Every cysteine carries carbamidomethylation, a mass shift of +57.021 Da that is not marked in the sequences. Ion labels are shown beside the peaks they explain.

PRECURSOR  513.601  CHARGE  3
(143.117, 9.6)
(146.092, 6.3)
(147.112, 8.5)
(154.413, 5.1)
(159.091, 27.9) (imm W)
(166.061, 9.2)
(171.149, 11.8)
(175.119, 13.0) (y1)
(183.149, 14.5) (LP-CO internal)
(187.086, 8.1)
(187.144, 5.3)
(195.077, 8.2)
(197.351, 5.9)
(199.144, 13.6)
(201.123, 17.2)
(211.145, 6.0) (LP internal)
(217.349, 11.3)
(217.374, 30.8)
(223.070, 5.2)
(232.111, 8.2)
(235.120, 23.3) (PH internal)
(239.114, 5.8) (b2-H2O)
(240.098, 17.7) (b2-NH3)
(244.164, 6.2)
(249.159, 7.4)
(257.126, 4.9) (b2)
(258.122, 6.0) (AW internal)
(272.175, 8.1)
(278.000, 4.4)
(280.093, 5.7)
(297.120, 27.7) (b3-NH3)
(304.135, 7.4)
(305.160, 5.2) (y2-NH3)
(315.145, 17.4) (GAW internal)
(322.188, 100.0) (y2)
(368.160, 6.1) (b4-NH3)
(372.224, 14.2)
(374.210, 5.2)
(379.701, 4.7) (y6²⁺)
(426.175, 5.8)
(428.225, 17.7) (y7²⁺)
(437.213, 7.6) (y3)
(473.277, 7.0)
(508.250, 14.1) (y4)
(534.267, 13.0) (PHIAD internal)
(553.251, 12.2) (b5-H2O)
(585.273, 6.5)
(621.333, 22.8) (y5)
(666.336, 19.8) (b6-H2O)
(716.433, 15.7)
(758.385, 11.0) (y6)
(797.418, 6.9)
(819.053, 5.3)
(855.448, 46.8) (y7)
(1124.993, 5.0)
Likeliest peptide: QQGAWLPHIADFR (very strong)
Modifications: none
Molecular formula: C71H103N21O18
Calculated mass: 1537.7790 Da
Explained intensity: 62%
Bonds covered: 8 of 12
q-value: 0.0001
From protein: COMM domain-containing protein 5 (COMMD5, Q5E9K1)
Species: Bos taurus
Precursor neutral mass: 1537.781 Da
Residues the ladder does not order: G3-L6

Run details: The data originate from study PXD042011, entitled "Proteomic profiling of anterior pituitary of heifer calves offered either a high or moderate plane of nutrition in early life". The sample was prepared from Bos taurus. Recorded for this sample: material: anterior pituitary; treatment: high plane of nutrition; time: 21 weeks of age. Digestion of the proteins employed trypsin. Tandem mass spectra were obtained on Q Exactive HF by means of HCD fragmentation.